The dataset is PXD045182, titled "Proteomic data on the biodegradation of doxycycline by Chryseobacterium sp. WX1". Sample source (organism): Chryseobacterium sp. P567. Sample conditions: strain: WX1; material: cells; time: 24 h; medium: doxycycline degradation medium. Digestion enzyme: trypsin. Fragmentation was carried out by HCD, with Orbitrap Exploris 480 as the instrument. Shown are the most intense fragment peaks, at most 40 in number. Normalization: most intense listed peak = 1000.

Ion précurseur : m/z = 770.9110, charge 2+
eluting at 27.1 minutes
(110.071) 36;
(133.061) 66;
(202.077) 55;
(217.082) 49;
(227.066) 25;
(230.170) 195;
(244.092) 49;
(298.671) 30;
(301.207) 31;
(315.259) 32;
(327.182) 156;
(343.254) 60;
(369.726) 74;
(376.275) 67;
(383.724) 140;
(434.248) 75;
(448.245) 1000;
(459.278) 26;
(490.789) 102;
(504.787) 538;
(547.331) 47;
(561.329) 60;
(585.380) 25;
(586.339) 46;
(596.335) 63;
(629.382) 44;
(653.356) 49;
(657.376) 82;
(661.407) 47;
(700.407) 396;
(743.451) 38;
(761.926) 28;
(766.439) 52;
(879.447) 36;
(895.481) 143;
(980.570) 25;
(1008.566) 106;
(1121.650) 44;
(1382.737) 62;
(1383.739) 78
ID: [TMT6plex]-QTHGLELIASEN, probability 0.99
PTMs: a TMT 6/10/11-plex tag on the N-terminus; Elemental formula: C63[13C]4H110N17[15N]O23; Cleavages seen: 8 of 11; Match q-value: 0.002; From protein: Serine hydroxymethyltransferase (glyA, A0AAD0YTT6); Location: 15-26; Neutral mass: 1539.807 Da; Order not fixed by the main ion series: Q1-T2, A9-E11
Peak annotations:
448.25: b6++
504.79: b7++
230.17: cleaved tag
895.48: b6+
1008.57: b7+
133.06: y1+
596.34: b3+
561.33: b8++
766.44: b5+
244.09: y2-H2O+
653.36: b4+
217.08: internal SE
1121.65: b8+
110.07: imm H
459.28: b2+
980.57: a7+